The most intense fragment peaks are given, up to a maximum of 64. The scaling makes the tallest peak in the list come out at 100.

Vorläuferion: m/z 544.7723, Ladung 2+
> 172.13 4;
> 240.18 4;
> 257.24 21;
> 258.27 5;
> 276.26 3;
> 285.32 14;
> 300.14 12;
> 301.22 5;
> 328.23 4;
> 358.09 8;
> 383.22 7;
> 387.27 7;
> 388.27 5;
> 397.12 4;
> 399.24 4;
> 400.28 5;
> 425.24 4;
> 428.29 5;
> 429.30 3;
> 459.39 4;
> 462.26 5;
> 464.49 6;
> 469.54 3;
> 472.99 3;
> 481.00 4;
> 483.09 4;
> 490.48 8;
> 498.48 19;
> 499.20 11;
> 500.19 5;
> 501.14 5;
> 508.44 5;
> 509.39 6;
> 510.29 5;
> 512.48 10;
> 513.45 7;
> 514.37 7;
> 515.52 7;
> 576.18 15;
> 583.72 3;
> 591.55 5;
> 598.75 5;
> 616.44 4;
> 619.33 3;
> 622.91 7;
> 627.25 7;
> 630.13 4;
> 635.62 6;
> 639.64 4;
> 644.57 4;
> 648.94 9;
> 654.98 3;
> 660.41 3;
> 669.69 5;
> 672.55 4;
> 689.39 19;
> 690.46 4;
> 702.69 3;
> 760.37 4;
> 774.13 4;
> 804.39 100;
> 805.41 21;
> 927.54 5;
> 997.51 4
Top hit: [+57.0215]-NLDLNWEK (confidence 85%)
Elemental formula: C48H73N13O16 | Bond coverage: 6 of 7 | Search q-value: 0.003 | Precursor neutral mass: 1087.530 Da
What each peak is: [(804.39, "y6"), (805.41, "y6 M+1"), (257.24, "a2"), (689.39, "y5"), (576.18, "y4"), (285.32, "b2"), (383.22, "b3-NH3"), (627.25, "b5"), (462.26, "y3"), (400.28, "b3"), (172.13, "b1"), (690.46, "y5 M+1"), (276.26, "y2")]

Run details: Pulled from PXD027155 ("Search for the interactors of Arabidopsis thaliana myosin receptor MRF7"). Derived from Arabidopsis thaliana. Conditions of this sample: strain: Col-0; material: whole seedlings; genotype: overexpression of GFP-ΔMRF7 (lacking DUF593); treatment: GFP-Trap pull-down; time: 2 weeks; medium: half-strength MS agar; extract: GFP-Trap co-immunoprecipitate, in-gel trypsin digest. Digestion was done with trypsin. Precursors were fragmented using CID; instrument: LTQ Orbitrap Velos. MS2 resolution: low (0.5 m/z tolerance).